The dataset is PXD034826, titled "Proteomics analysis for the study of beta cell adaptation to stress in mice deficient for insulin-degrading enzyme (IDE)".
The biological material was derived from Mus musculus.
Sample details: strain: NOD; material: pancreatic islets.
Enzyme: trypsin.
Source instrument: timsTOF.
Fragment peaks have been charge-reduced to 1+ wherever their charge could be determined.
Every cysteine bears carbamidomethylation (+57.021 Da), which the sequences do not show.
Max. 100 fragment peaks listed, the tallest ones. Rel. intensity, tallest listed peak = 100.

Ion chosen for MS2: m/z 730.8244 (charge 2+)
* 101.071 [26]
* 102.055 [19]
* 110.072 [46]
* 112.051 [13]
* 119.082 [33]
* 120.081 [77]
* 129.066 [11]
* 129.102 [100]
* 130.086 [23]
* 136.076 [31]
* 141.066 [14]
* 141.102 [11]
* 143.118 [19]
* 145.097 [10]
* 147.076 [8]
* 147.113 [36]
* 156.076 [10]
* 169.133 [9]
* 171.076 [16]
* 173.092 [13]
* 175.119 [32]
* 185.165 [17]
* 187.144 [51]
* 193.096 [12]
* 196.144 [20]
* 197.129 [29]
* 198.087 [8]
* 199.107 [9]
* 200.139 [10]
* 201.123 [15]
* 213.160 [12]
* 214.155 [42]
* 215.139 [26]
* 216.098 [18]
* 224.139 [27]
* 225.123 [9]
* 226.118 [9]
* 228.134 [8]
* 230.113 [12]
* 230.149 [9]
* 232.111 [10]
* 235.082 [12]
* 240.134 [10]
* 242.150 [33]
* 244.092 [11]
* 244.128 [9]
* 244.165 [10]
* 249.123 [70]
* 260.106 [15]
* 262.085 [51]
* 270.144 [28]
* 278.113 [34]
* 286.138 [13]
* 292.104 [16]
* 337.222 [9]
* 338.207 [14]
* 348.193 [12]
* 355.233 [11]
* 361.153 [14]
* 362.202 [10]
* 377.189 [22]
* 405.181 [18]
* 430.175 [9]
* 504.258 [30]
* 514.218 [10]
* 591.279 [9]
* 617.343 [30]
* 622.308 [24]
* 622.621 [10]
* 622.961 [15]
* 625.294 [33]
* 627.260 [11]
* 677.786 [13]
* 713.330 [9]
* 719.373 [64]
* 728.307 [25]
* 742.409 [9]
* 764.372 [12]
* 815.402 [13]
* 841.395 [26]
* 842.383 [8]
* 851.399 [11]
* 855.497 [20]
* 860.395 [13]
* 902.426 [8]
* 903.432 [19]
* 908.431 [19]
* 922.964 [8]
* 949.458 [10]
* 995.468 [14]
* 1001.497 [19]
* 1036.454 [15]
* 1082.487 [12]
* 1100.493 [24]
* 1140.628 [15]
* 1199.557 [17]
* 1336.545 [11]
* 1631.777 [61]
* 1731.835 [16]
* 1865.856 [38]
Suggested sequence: TCVCVLTGHNHY
Confidence: 65%
Also possible: none found
Measured neutral mass: 1459.634 Da
Peak labels:
262.085 → b2
110.072 → H immonium
136.076 → Y immonium
841.395 → y7
728.307 → y6
1100.493 → y9
1199.557 → y10
361.153 → b3
1082.487 → y9-18
627.260 → y5
591.279 → y10-18^2